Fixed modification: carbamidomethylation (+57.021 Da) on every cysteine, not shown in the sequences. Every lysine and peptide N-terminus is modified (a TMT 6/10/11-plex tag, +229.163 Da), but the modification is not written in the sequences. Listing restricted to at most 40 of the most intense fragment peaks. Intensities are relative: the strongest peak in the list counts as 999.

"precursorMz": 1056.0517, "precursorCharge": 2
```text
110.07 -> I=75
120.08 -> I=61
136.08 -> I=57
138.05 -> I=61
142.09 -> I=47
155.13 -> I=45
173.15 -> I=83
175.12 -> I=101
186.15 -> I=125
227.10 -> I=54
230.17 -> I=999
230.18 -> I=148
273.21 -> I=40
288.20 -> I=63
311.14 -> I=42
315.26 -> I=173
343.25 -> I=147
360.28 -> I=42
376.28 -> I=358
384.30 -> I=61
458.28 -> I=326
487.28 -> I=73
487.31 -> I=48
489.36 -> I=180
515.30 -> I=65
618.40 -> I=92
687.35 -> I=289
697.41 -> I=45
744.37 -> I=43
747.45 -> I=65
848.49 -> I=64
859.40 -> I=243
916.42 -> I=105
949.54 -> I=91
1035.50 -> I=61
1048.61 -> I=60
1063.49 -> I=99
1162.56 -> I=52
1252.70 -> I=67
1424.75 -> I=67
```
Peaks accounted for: 230.17 cleaved tag; 376.28 y1+; 458.28 b2+; 687.35 b4+; 859.40 b6+; 489.36 y2+; 315.26 a1+; 343.25 b1+; 916.42 b7+; 1063.49 b8+; 618.40 y3+; 949.54 y6+; 1252.70 y9+; 1424.75 y11+; 747.45 y4+; 848.49 y5+; 120.08 Imm-F; 1035.50 a8+; 1048.61 y7+; 1162.56 b9+; 744.37 b5+
Best candidate: IDNDGDGFVTTEELK
Match confidence: almost certain
Mods: only the fixed ones | Molecular formula: C86[13C]8H149N19[15N]2O33 | Calculated mass: 2110.0836 Da | Precursor mass error: +2.5 ppm | Cleavages seen: 13 of 14 | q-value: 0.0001 | Protein match: Reticulocalbin-1 (RCN1, Q15293) | Position in protein: 91-105 | Measured neutral mass: 2110.089 Da | Order taken from the database: N3-D4

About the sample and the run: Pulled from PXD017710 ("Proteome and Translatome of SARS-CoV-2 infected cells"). Sample origin: Homo sapiens. Recorded for this sample: run type: fraction series; material: cells; fraction: 1. Protease used: trypsin. The peptide ions were fragmented by HCD; the mass spectrometer was Q Exactive HF.